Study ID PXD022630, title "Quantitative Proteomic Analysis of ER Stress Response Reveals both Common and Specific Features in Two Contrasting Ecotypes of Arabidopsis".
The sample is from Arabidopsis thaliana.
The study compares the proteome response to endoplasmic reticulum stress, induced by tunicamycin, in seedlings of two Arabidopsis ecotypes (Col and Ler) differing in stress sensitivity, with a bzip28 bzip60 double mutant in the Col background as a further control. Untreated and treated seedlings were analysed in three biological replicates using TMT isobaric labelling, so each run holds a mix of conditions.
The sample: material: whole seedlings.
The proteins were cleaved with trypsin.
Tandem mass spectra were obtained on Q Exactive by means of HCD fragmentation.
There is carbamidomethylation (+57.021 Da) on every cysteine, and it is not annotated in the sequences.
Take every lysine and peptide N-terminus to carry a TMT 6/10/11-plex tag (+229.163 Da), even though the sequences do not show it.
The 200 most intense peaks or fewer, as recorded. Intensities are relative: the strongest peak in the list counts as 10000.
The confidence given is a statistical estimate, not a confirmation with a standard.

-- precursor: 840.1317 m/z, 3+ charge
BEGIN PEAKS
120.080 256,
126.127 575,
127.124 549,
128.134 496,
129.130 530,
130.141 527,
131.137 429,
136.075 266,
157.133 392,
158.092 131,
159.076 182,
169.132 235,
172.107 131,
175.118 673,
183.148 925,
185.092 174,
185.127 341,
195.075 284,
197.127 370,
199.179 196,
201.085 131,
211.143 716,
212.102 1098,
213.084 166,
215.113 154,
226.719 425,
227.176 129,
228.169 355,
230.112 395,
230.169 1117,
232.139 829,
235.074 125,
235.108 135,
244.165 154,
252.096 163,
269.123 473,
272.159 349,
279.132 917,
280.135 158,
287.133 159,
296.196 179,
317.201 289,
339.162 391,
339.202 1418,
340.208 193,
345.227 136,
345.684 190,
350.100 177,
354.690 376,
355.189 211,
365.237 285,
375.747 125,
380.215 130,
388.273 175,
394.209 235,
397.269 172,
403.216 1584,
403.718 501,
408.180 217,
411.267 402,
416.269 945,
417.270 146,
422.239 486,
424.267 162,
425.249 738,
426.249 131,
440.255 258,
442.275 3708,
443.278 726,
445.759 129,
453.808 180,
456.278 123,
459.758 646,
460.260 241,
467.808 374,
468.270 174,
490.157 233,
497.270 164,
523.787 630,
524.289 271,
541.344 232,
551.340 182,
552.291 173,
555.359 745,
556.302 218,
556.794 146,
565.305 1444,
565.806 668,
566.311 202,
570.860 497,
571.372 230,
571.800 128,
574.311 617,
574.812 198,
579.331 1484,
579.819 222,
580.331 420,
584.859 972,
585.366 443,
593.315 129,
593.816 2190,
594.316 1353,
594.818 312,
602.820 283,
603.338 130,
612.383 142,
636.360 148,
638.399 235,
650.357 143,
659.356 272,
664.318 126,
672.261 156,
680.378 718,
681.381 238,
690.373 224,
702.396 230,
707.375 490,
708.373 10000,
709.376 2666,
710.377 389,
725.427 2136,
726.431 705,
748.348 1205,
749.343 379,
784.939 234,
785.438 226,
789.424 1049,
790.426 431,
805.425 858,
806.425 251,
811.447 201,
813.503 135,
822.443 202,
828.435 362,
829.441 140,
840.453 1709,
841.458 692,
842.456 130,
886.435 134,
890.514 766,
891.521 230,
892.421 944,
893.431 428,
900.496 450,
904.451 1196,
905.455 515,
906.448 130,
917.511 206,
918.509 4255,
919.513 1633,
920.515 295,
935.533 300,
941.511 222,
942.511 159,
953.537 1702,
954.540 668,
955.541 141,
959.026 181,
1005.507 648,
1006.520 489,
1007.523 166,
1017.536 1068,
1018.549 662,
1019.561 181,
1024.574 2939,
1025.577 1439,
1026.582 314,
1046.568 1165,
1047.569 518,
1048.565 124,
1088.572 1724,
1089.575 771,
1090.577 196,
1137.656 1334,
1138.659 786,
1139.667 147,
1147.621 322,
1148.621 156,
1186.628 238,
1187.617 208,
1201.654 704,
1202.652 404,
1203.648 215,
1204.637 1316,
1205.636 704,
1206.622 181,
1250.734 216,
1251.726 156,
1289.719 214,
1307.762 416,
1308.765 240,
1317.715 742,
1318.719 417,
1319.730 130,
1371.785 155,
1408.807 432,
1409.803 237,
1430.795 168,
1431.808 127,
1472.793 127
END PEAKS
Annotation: {"175.118": "y1+ +R", "232.139": "y2+ +G", "345.227": "y3+ +I", "442.275": "y4+ +P", "555.359": "y5+ +I", "702.396": "y6+ +M[+15.9949]", "789.424": "y7+ +S", "904.451": "y8+ +D", "1017.536": "y9+ +I", "1088.572": "y10+ +A", "1201.654": "y11+ +I", "317.201": "b1+ +S", "416.269": "b2+ +V", "579.331": "b3+ +Y", "708.373": "b4+ +E", "805.425": "b5+ +P", "918.509": "b6+ +L", "1046.568": "b7+ +Q", "1147.621": "b8+ +T", "1204.637": "b9+ +G", "1317.715": "b10+ +L", "1430.795": "b11+ +I", "158.092": "y1-NH3+", "215.113": "y2-NH3+", "424.267": "y4-H2O+", "425.249": "y4-NH3+", "638.399": "y6-CH4SO+", "725.427": "y7-CH4SO+", "840.453": "y8-CH4SO+", "886.435": "y8-H2O+", "953.537": "y9-CH4SO+", "1024.574": "y10-CH4SO+", "1137.656": "y11-CH4SO+", "1250.734": "y12-CH4SO+", "1307.762": "y13-CH4SO+", "1408.807": "y14-CH4SO+", "900.496": "b6-H2O+", "1186.628": "b9-H2O+", "1187.617": "b9-NH3+", "388.273": "a2+", "551.340": "a3+", "680.378": "a4+", "890.514": "a6+", "1289.719": "a10+", "157.133": "internal-IA-CO", "159.076": "internal-TG", "183.148": "internal-PL-CO", "185.127": "internal-IA", "199.179": "internal-LI-CO", "211.143": "internal-PL", "212.102": "internal-QT-H2O", "227.176": "internal-LI", "230.112": "internal-QT", "235.074": "internal-SM[+15.9949]", "269.123": "internal-QTG-H2O", "272.159": "internal-TGL", "287.133": "internal-QTG", "339.202": "internal-PLQ", "350.100": "internal-DSM[+15.9949]", "440.255": "internal-PLQT", "497.270": "internal-PLQTG", "136.075": "immonium Y", "230.169": "tag ion", "126.127": "tag reporter", "127.124": "tag reporter", "128.134": "tag reporter", "129.130": "tag reporter", "130.141": "tag reporter", "131.137": "tag reporter", "340.208": "internal-PLQ M+1", "417.270": "b2+ M+1", "426.249": "y4-NH3+ M+1", "443.278": "y4+ M+1", "580.331": "b3+ M+1", "681.381": "a4+ M+1", "709.376": "b4+ M+1", "710.377": "b4+ M+2", "726.431": "y7-CH4SO+ M+1", "790.426": "y7+ M+1", "806.425": "b5+ M+1", "841.458": "y8-CH4SO+ M+1", "842.456": "y8-CH4SO+ M+2", "891.521": "a6+ M+1", "905.455": "y8+ M+1", "906.448": "y8+ M+2", "919.513": "b6+ M+1", "920.515": "b6+ M+2", "954.540": "y9-CH4SO+ M+1", "955.541": "y9-CH4SO+ M+2", "1018.549": "y9+ M+1", "1019.561": "y9+ M+2", "1025.577": "y10-CH4SO+ M+1", "1026.582": "y10-CH4SO+ M+2", "1047.569": "b7+ M+1", "1048.565": "b7+ M+2", "1089.575": "y10+ M+1", "1090.577": "y10+ M+2", "1138.659": "y11-CH4SO+ M+1", "1139.667": "y11-CH4SO+ M+2", "1148.621": "b8+ M+1", "1202.652": "y11+ M+1", "1203.648": "y11+ M+2", "1205.636": "b9+ M+1", "1206.622": "b9+ M+2", "1251.726": "y12-CH4SO+ M+1", "1308.765": "y13-CH4SO+ M+1", "1318.719": "b10+ M+1", "1319.730": "b10+ M+2", "1409.803": "y14-CH4SO+ M+1", "1431.808": "b11+ M+1"}
Peptide call: SVYEPLQTGLIAIDSM[+15.9949]IPIGR
Probability correct: 99%
Theoretical neutral mass: 2517.3716 Da | Intensity explained: 71% | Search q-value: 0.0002 | Taxon: Arabidopsis thaliana | Observed mass: 2517.373 Da